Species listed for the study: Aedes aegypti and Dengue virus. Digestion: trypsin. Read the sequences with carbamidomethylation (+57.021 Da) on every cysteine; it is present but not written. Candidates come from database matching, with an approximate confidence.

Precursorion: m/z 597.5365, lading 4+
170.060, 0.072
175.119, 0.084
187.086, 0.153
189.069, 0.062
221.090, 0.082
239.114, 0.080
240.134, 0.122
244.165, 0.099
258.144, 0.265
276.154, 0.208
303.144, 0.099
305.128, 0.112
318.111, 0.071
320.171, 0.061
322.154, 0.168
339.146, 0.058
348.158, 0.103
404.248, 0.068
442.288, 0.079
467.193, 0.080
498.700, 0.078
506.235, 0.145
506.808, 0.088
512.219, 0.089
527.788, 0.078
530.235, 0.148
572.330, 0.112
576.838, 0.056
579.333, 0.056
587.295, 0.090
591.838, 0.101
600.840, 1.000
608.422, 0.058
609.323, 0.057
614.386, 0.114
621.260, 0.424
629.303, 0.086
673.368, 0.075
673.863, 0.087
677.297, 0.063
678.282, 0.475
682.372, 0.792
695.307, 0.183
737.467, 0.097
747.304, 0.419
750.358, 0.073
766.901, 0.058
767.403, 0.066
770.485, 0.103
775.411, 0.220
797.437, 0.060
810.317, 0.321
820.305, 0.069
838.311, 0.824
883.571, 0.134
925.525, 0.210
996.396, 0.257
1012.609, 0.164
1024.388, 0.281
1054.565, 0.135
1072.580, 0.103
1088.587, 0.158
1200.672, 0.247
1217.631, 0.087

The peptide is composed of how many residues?
Peptide length = 19 residues.

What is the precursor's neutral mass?
It is 2386.117 Da, since (m/z − 1.00728) × 4 gives that value.

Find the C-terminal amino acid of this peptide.
It is lysine (K).

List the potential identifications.
- YRGEDGCWYGMEIRPLKEK | very high, 99%

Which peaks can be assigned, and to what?
600.84 (y10^2), 838.31 (b7), 682.37 (y11^2), 678.28 (b6), 621.26 (b5), 810.32 (a7), 1024.39 (b8), 258.14 (y2-H2O), 996.40 (a8), 1200.67 (y10), 775.41 (y12^2), 276.15 (y2), 1012.61 (y8), 506.24 (b4), 883.57 (y7), 614.39 (y5), 572.33 (y9^2), 770.49 (y6), 591.84 (y10-H2O^2), 303.14 (b2-NH3), 506.81 (y8^2), 673.86 (y11-NH3^2), 221.09 (int YG), 442.29 (y7^2), 673.37 (y11-H2O^2), 318.11 (int GME), 820.31 (b7-H2O), 404.25 (y3), 767.40 (y12-NH3^2 M+1), 189.07 (int GM), 320.17 (b2), 766.90 (y12-NH3^2)

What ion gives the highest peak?
m/z 600.840 corresponds to y10^2, i.e. the last 10 residues (GMEIRPLKEK), charge 2+.

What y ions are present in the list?
y2, y3, y5, y6, y7, y8, y9, y10, y11 and y12.